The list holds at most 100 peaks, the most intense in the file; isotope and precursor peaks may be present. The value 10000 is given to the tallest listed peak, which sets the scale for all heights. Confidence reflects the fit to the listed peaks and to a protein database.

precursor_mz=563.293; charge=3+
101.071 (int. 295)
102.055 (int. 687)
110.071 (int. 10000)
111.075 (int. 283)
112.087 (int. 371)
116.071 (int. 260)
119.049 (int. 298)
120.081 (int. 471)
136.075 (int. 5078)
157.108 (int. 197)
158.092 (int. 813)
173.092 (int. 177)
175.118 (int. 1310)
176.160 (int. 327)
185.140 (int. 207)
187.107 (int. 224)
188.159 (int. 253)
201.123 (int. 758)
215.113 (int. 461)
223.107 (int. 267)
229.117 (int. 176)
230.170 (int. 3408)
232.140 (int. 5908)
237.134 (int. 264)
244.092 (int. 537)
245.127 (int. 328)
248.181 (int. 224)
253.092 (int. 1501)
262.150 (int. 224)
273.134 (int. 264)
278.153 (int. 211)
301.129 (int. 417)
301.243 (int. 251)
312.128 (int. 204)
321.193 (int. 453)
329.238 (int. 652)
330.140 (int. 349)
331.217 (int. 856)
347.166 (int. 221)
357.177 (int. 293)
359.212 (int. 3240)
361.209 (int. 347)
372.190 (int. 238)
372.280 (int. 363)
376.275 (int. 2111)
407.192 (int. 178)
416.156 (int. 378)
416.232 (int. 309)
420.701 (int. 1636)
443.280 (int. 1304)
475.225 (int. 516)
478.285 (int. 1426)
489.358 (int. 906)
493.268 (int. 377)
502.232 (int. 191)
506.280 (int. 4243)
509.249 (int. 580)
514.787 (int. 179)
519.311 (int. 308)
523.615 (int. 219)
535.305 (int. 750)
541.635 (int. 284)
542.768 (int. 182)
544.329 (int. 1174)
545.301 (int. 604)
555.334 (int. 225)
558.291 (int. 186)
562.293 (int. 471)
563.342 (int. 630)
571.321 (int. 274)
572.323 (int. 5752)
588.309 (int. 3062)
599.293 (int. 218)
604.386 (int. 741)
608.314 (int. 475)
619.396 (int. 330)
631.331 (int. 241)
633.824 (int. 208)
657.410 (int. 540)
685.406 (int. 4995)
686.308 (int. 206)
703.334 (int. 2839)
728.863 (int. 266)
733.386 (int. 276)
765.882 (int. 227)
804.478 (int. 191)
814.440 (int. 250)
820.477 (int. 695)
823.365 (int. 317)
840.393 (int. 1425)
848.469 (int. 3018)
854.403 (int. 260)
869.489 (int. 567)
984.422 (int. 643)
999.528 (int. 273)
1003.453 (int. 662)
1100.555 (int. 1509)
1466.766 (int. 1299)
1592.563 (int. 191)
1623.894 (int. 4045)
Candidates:
1) [TMT6plex]-VNELYHDLQDGR, 0.99
Modifications: a TMT 6/10/11-plex tag on the N-terminus | Theoretical neutral mass: 1686.8528 Da | Matched intensity: 66% | Bond coverage: 11 of 11 | Neutral mass: 1686.857 Da | Residues the ladder does not order: none
Fragment ions: y1 +R 175.12, y2 +G 232.14, y3 +D 347.17, y4 +Q 475.23, y5 +L 588.31, y6 +D 703.33, y7 +H 840.39, y7++ 420.70, y8 +Y 1003.45, y8++ 502.23, b1 +[TMT6plex]-V 329.24, b2 +N 443.28, b3 +E 572.32, b4 +L 685.41, b5 +Y 848.47, b6++ +H 493.27, b7 +D 1100.56, b10++ +LQD 728.86, y1-H2O 157.11, y1-NH3 158.09, y2-NH3 215.11, y3-NH3 330.14, y6-NH3 686.31, y7-NH3 823.37, a1 301.24, a3 544.33, a4 657.41, a5 820.48, DL-CO internal 201.12, DL internal 229.12, NE internal 244.09, HD internal 253.09, YH-CO internal 273.13, YH internal 301.13, NEL internal 357.18, YHD internal 416.16, imm Q 101.07, imm E 102.06, imm H 110.07, imm R-NH3 112.09, imm Y 136.08, cleaved tag 230.17, imm H isotope 111.08

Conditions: Sample source (organism): Nematostella vectensis. Sample details: material: decellularized mesoglea (extracellular matrix). The proteins were cleaved with trypsin. Data acquired on Q Exactive.